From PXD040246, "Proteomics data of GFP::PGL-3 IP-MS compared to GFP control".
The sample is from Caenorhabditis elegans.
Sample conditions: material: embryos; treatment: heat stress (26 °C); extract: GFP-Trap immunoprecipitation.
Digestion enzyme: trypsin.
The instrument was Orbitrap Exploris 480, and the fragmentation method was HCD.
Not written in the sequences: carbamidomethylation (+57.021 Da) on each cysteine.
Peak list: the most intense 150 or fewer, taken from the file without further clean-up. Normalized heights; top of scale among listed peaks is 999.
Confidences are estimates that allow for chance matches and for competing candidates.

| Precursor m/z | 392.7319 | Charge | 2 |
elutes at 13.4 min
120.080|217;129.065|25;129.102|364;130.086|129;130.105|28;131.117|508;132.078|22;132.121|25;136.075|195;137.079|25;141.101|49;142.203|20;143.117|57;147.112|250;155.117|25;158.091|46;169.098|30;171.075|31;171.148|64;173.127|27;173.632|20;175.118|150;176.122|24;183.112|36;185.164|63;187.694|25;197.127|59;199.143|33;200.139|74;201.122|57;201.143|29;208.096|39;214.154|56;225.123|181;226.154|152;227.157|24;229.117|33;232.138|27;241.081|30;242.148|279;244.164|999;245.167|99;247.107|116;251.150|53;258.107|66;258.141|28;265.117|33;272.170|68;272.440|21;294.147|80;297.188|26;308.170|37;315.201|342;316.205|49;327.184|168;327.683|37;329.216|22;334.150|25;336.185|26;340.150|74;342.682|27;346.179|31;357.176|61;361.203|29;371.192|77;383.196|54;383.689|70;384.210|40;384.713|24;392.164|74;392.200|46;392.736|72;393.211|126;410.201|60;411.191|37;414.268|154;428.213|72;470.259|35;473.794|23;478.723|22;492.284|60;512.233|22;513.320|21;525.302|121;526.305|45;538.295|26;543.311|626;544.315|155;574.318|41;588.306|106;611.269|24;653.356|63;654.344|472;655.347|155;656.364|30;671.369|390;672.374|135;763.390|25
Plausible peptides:
1. LQEVAPK (confidence 99%)
Molecular formula: C35H61N9O11
Monoisotopic mass: 783.4491 Da
Precursor error: +0.2 ppm
Matched intensity: 63%
Protein: Hormone-sensitive lipase (hosl-1, Q966P1)
Protein positions: 111-117
Measured neutral mass: 783.449 Da
Identified fragments:
- y_1-18, 129.102
- y_1-17, 130.086
- y_1-18 iso1, 130.105
- int(AP-28), 141.101
- y_1, 147.112
- int(AP), 169.098
- int(EV-28), 201.122
- a_2, 214.154
- b_2-17, 225.123
- y_2-18, 226.154
- y_2-18 iso1, 227.157
- int(EV), 229.117
- b_2, 242.148
- y_2, 244.164
- y_2 iso1, 245.167
- int(QE), 258.107
- y_3, 315.201
- y_3 iso1, 316.205
- y_6-18^2, 327.184
- y_6-18^2 iso1, 327.683
- y_6^2, 336.185
- int(QEV), 357.176
- b_3, 371.192
- y_4, 414.268
- int(QEVA), 428.213
- b_4, 470.259
- y_5-18, 525.302
- y_5-18 iso1, 526.305
- y_5, 543.311
- y_5 iso1, 544.315
- y_6-18, 653.356
- y_6-17, 654.344
- y_6-17 iso1, 655.347
- y_6, 671.369
- y_6 iso1, 672.374